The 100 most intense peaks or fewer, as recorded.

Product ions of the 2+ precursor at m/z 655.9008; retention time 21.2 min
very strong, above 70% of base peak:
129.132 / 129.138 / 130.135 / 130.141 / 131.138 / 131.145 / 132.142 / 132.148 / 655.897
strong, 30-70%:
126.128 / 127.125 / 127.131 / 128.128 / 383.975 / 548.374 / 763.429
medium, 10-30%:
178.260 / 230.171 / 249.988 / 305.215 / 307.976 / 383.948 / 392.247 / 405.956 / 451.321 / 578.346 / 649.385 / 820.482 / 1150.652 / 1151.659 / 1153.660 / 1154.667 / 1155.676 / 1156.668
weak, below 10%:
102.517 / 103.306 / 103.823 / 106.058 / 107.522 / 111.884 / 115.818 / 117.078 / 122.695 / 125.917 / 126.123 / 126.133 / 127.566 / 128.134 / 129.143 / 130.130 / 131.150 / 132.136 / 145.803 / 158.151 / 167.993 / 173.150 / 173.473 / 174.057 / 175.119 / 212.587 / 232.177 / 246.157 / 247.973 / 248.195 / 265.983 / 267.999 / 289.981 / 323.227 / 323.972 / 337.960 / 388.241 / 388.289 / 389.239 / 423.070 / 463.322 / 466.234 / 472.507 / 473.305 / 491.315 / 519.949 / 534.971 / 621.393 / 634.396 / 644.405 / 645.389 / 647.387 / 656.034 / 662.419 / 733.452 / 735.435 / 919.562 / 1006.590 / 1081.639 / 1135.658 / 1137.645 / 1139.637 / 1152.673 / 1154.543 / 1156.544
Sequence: (tmtpro)-SVSANPK(tmtpro)
Conf.: 99%
Chemical formula: C45[13C]14H101N11[15N]4O17
Intensity explained: 77%
Cleavages seen: 6 of 6
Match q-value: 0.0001
Source protein: Serine/threonine-protein kinase MARK2 (Mark2, Q05512)
Protein positions: 398-404
Species: Mus musculus
Stretches of unproven order: none
Peaks accounted for: 126.123: tag reporter; 126.128: tag reporter; 126.133: tag reporter; 127.125: tag reporter; 127.131: tag reporter; 128.128: tag reporter; 128.134: tag reporter; 129.132: tag reporter; 129.138: tag reporter; 129.143: tag reporter; 130.130: tag reporter; 130.135: tag reporter; 130.141: tag reporter; 131.138: tag reporter; 131.145: tag reporter; 131.150: tag reporter; 132.136: tag reporter; 132.142: tag reporter; 132.148: tag reporter; 305.215: whole tag; 392.247: b(1); 451.321: y(1); 463.322: a(2); 473.305: b(2)-18; 491.315: b(2); 548.374: y(2); 578.346: b(3); 621.393: a(4); 644.405: y(3)-18; 645.389: y(3)-17; 647.387: precursor-17^2; 649.385: b(4); 655.897: precursor^2; 662.419: y(3); 733.452: y(4); 735.435: a(5); 763.429: b(5); 820.482: y(5); 919.562: y(6)

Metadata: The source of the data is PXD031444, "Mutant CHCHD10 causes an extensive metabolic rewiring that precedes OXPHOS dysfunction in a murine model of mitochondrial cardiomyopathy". Species: Mus musculus. Sample details: material: heart. Peptides were produced with trypsin as the protease. Note that the data were acquired on Orbitrap Fusion Lumos with HCD fragmentation.